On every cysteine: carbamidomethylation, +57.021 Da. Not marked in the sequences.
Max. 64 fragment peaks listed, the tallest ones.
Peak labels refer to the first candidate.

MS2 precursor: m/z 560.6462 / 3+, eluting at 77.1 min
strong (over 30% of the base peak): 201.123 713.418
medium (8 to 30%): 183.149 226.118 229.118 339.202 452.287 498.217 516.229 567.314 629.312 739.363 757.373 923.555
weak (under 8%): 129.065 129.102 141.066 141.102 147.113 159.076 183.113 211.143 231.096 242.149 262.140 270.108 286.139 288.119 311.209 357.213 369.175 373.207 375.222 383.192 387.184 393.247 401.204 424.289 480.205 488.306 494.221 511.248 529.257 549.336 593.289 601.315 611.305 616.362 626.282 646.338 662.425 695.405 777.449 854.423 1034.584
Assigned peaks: 147.11 -> y(1) +K; 262.14 -> y(2) +D; 375.22 -> y(3) +I; 488.31 -> y(4) +I; 616.36 -> y(5) +Q; 713.42 -> y(6) +P; 357.21 -> y(6)++; 923.56 -> y(8) +PI; 229.12 -> b(2) +DL; 286.14 -> b(3) +G; 387.18 -> b(4) +T; 516.23 -> b(5) +E; 629.31 -> b(6) +I; 757.37 -> b(7) +Q; 854.42 -> b(8) +P; 129.10 -> y(1)-H2O; 695.41 -> y(6)-H2O; 1034.58 -> y(9)-NH3; 369.18 -> b(4)-H2O; 498.22 -> b(5)-H2O; 611.31 -> b(6)-H2O; 739.36 -> b(7)-H2O; 201.12 -> a(2); 601.32 -> a(6); 141.07 -> internal GT-H2O; 159.08 -> internal GT; 183.15 -> internal PI-CO; 211.14 -> internal PI; 226.12 -> internal QP; 231.10 -> internal TE; 242.15 -> internal IQ; 270.11 -> internal GTE-H2O; 288.12 -> internal GTE; 339.20 -> internal IQP; 401.20 -> internal LGTE; 452.29 -> internal IQPI; 549.34 -> internal PIPQI; 567.31 -> internal PQIID; 662.43 -> internal PIPQII
Top hit: DLGTEIQPIPQIIDK
P(correct): 0.99
Other candidates: -
Mods: none
Elemental formula: C75H126N18O25
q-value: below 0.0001
Source protein: ATP-dependent RNA helicase DHH1 (SMACR_06365, A0A8S8ZH69)
Location: 400-414
Protein's organism: Sordaria macrospora
Observed mass: 1678.917 Da
Order not shown by the fragments: D1-L2

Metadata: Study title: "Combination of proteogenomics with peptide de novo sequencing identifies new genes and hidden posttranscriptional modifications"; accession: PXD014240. Material from Sordaria macrospora was analysed. The sample: strain: R19027 (wild type); genotype: wild type; genome: PRJNA391581; material: mycelium; time: 7 days; medium: BMM liquid medium; method: trypsin digestion, pH 8. For digestion, trypsin was used.